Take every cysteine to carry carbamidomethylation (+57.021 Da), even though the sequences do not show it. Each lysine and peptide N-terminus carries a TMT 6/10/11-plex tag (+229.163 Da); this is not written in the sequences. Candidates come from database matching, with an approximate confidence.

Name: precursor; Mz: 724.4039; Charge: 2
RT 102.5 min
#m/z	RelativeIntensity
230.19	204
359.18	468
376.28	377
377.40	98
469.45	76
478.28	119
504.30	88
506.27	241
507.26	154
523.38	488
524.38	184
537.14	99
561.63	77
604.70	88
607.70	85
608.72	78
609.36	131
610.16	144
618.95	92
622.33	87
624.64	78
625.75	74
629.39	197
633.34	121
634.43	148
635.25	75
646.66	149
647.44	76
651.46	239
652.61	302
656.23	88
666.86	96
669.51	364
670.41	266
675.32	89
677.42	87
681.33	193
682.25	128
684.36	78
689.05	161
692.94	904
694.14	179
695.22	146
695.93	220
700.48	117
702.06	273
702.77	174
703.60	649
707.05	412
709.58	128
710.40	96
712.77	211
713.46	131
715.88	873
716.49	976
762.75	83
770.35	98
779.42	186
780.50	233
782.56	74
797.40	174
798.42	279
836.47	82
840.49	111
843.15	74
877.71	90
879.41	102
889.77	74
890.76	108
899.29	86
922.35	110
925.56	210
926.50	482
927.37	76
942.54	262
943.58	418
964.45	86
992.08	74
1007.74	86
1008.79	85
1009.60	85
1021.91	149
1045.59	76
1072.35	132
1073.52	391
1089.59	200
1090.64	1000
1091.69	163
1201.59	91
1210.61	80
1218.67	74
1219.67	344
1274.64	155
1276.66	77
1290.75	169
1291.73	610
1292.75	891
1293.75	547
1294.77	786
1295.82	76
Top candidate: EFYQQFK, 99%
Modified residues: only the fixed ones | Calculated mass: 1446.7913 Da | Precursor mass error: +1.3 ppm | Intensity explained: 22% | Cleavages seen: 6 of 6 | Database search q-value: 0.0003 | Protein's organism: Mus musculus | Residues the ladder does not order: none
Fragment assignments: 359.18 (b1) | 376.28 (y1) | 377.40 (y1 M+1) | 478.28 (a2) | 506.27 (b2) | 523.38 (y2) | 524.38 (y2 M+1) | 634.43 (y3-17) | 635.25 (y3-17 M+1) | 651.46 (y3) | 669.51 (b3) | 715.88 (parent-18^2) | 779.42 (y4 or b4-18) | 797.40 (b4) | 925.56 (b5 or y5-17) | 942.54 (y5) | 1089.59 (y6)

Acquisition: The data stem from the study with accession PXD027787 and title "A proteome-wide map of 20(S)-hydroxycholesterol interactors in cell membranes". Source organism: Mus musculus. Recorded for this sample: strain: NIH3T3; material: cell lysate; extract: biotinylated 20(S)-hydroxycholesterol probe pulldown; method: TMT6plex labelling, real-time search. Protease used: trypsin. Tandem mass spectra were obtained by CID. Fragments were measured at unit resolution, so match them within 0.5 m/z.